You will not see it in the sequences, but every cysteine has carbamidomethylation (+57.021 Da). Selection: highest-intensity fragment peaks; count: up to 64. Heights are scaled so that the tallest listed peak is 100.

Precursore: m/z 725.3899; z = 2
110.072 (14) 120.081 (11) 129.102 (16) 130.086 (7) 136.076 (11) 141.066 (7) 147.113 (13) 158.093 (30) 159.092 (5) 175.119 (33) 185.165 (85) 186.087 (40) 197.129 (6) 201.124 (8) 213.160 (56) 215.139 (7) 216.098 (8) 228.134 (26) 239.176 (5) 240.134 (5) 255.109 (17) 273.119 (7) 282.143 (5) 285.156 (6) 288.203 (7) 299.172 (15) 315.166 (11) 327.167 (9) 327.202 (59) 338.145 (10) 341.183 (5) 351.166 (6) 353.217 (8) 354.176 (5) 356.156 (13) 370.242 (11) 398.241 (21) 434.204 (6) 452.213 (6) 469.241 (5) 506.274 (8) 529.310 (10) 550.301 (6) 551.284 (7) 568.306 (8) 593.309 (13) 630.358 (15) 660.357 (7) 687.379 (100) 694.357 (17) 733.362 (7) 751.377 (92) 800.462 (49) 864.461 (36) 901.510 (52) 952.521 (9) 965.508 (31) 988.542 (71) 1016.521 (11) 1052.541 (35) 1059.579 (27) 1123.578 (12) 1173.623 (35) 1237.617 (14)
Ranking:
1) VLNASTIGTSAM(ox)LR 0.99
Modifications: oxidation on M12
Molecular formula: C60H108N18O21S
Backbone bonds with an ion: 11 of 13
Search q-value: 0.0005
Protein match: Mitochondrial proton/calcium exchanger protein (LOC118276261, A0A2H1VBJ8)
Position in protein: 294-307
Species: Spodoptera frugiperda
Measured neutral mass: 1448.765 Da
Residues the ladder does not order: V1-L2, A11-M12
Peak assignments: y1 (175.119) | y2 (288.203) | y4 (506.274) | y5 (593.309) | y6 (694.357) | y7 (751.377) | y8 (864.461) | y9 (965.508) | y10 (1052.541) | y11 (1123.578) | y12 (1237.617) | b2 (213.160) | b3 (327.202) | b4 (398.241) | y1-NH3 (158.093) | y5-CH4SO (529.310) | y6-CH4SO (630.358) | y7-CH4SO (687.379) | y7-H2O (733.362) | y8-CH4SO (800.462) | y9-CH4SO (901.510) | y10-CH4SO (988.542) | y11-CH4SO (1059.579) | y12-CH4SO (1173.623) | b6-H2O (568.306) | a2 (185.165) | a4 (370.242) | int(NA) (186.087) | int(TI-H2O) (197.129) | int(TI) (215.139) | int(LN) (228.134) | int(NAS-H2O) (255.109) | int(NAS) (273.119) | int(LNA) (299.172)

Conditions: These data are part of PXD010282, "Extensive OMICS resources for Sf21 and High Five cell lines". The study covers Spodoptera frugiperda and Trichoplusia ni. Sample details: strain: Sf21; material: cells; extract: tryptic peptides, high pH reversed-phase prefractionated; method: MaxQuant Andromeda peak list, HCD FTMS. Proteins were subjected to digestion with trypsin. Multiply charged fragments may be listed at their singly charged m/z, since the data were charge-deconvoluted.